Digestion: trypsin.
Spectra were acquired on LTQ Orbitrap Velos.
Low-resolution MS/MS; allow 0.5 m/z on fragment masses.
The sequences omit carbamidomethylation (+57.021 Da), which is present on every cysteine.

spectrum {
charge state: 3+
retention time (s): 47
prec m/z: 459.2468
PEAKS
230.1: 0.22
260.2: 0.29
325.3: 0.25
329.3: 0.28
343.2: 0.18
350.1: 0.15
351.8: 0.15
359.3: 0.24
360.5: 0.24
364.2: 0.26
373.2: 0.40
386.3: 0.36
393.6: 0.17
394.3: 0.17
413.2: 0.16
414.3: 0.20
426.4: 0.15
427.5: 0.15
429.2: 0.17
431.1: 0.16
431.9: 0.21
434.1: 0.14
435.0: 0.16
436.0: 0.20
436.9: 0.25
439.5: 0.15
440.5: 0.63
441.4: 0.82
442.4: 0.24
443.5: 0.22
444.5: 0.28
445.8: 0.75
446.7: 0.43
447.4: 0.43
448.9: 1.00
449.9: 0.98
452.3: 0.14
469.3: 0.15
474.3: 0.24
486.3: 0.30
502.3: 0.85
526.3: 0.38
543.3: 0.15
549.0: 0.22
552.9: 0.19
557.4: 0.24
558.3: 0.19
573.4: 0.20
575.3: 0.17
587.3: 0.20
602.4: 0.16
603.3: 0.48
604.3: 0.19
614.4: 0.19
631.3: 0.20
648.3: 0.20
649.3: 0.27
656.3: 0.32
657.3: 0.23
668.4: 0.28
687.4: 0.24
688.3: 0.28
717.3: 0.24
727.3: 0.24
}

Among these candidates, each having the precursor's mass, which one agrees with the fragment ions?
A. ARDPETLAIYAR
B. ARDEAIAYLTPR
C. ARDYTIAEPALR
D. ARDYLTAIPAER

ARDEAIAYLTPR (B). Compare the matched b and y ions: 5 for A, 15 for B, 6 for C and 6 for D.

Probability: 99%
Matched peaks:
343.2,b3
364.2,b7(2+)
373.2,y3
445.8,b8(2+)
486.3,y4
502.3,b9(2+)
543.3,b5
552.9,b10(2+)
649.3,y5
656.3,b6
727.3,b7